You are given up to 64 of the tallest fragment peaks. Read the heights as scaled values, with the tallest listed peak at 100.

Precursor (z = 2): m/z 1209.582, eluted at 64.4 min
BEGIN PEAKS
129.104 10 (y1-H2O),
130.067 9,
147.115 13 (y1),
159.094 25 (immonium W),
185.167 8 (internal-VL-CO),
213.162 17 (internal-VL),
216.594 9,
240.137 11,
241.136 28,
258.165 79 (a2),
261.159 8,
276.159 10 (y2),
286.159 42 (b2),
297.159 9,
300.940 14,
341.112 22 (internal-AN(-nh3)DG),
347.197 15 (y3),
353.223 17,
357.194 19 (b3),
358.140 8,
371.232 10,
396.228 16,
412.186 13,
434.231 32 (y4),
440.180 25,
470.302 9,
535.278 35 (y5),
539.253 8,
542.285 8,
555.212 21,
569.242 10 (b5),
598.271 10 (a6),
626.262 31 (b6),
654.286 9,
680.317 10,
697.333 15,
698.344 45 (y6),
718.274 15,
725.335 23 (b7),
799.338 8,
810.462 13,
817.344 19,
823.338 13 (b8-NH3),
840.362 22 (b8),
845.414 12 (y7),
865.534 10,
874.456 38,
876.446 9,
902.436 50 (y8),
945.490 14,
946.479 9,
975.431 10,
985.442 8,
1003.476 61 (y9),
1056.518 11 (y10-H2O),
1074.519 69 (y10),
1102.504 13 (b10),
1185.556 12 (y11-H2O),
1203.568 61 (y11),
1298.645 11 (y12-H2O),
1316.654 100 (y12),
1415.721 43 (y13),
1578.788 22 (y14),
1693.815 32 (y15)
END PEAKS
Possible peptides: {"WVAN(-nh3)DGVDYVLEATGFYTSAEK": 0.70, "other": 0.30}

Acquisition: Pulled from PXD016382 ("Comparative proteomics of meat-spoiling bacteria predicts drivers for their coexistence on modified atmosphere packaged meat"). Sample conditions: material: bacterial cells; medium: meat simulation medium; time: exponential growth phase. Enzyme used for proteolysis: trypsin. Which instrument and fragmentation? Q Exactive HF-X and HCD.